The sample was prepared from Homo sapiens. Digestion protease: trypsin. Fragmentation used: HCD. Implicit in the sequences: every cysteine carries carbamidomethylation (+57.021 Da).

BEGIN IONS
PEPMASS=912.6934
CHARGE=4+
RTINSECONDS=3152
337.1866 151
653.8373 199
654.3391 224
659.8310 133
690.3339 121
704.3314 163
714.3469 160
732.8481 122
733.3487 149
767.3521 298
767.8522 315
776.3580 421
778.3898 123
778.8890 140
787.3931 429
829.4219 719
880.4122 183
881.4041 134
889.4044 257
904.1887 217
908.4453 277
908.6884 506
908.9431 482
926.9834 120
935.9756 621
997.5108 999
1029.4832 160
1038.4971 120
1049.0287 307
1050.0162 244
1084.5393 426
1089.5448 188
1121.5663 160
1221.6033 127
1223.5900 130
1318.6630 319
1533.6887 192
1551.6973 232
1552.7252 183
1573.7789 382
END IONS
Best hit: EGPVGPHRMQNGFGSPEPSLPGTPHSPAPPSGGTWK
Assignment confidence: 90%
Other contenders: none
Formula: C161H239N47O49S
Calculated mass: 3646.7375 Da
Error: +1.9 ppm
From protein: Zinc finger protein 687 (ZNF687, Q8N1G0)
Location: 115-150
Taxon: Homo sapiens
Residues whose order the peaks leave open: E1-Q10, N11-F13, P16-E17, P18-L20, P21-T23, P27-A28, P29-K36
Fragment assignments: y13++ at 659.83, b13++ at 704.33, y7-H2O at 714.35, b14++ at 732.85, b14++ iso1 at 733.35, b15-H2O++ at 767.35, b15-NH3++ at 767.85, b15++ at 776.36, y16-H2O++ at 778.39, y16-NH3++ at 778.89, y16++ at 787.39, y8 at 829.42, b17-H2O++ at 880.41, b17++ at 889.40, precursor-NH3++++ at 908.45, precursor-NH3++++ iso1 at 908.69, precursor-NH3++++ iso2 at 908.94, y19-H2O++ at 926.98, y19++ at 935.98, y10 at 997.51, b20-NH3++ at 1029.48, y21++ at 1049.03, y11 at 1084.54, b10 at 1089.54, y12 at 1221.60, y13 at 1318.66, b15-H2O at 1533.69, b15 at 1551.70, y16 at 1573.78